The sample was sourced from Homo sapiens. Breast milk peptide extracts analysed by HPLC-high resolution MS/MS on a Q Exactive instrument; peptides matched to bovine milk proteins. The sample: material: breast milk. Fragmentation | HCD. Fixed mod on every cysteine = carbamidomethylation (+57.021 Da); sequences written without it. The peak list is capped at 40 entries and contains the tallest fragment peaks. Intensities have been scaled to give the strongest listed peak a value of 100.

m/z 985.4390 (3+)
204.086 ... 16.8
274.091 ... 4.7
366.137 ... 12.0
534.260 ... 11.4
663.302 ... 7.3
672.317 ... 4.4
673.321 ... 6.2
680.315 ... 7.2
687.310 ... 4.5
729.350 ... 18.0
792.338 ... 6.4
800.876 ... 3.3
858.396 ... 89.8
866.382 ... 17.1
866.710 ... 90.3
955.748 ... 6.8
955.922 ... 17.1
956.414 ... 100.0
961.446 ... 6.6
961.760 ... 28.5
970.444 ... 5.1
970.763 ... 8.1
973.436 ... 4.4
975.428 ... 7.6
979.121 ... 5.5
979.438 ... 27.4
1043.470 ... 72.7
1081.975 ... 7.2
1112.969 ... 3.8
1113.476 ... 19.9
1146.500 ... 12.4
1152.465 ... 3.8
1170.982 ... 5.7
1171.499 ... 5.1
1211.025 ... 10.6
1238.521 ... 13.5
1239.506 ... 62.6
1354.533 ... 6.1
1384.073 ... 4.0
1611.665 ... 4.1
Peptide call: AVADTRDQADGSRASVDSGSSEEQ[+0.9840]GGSSRA (prob. 0.90)
Elemental formula: C112H184N40O54 | Theoretical neutral mass: 2953.2882 Da | Precursor error: +2.4 ppm | Intensity explained: 64% | Bond coverage: 10 of 29 | Precursor neutral mass: 2953.295 Da
Assignments: 534.260 y6, 663.302 y7, 672.317 b13^2, 729.350 b7, 792.338 y8, 800.876 b16^2, 858.396 b17^2, 956.414 y20^2, 979.438 precursor-H2O^3, 1043.470 b10, 1081.975 b22^2, 1113.476 y23^2, 1146.500 b23^2, 1152.465 y12, 1170.982 y24^2, 1211.025 b24^2, 1239.506 y13, 1354.533 y14, 1384.073 y28-NH3^2, 1611.665 y17